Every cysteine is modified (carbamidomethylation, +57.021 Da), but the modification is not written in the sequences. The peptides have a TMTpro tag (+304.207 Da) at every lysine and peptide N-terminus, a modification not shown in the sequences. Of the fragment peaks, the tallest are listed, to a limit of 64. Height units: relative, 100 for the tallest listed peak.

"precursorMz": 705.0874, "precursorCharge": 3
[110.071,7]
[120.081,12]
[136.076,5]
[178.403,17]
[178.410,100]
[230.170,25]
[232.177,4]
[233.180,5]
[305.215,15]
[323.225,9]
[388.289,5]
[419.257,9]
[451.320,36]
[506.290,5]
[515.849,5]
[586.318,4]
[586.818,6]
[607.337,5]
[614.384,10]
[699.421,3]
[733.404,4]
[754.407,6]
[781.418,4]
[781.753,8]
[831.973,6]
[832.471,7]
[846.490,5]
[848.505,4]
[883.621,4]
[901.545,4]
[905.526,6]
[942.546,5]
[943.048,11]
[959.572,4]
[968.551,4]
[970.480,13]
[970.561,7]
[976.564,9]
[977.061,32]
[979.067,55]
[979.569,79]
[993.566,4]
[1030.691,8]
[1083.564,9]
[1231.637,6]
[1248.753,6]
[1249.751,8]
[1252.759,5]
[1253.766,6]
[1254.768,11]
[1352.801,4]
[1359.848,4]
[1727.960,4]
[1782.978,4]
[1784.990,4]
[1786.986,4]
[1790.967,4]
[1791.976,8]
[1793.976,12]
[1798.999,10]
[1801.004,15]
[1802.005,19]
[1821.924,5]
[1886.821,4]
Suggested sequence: NSTFSEIFKK
Match probability: 0.99
PTMs: only the fixed ones
Elemental formula: C79[13C]21H160N16[15N]6O26
Calculated mass: 2112.2401 Da
Bonds covered: 8 of 9
Protein's organism: Homo sapiens
Precursor neutral mass: 2112.240 Da
Order not fixed by the main ion series: S5-E6
Fragment annotation: 120.081 -> immonium F, 305.215 -> cleaved tag, 419.257 -> b1+, 451.320 -> y1+, 506.290 -> b2+, 515.849 -> y3++, 607.337 -> b3+, 754.407 -> b4+, 831.973 -> b9++, 832.471 -> b9++ iso1, 883.621 -> y2+, 970.480 -> b6+, 1030.691 -> y3+, 1083.564 -> b7+, 1359.848 -> y6+

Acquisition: Organism of origin: Homo sapiens. Conditions of this sample: strain: HCT116; material: cell lysate; extract: soluble fraction after 48-58 °C heat gradient; multiplexed treatments: water control, O-acetyl-ADP-ribose, ADP-ribose, nicotinamide, NAD, AMP (1 mM each). For digestion, trypsin was used. Fragmentation by HCD; spectra measured on Orbitrap Fusion Lumos.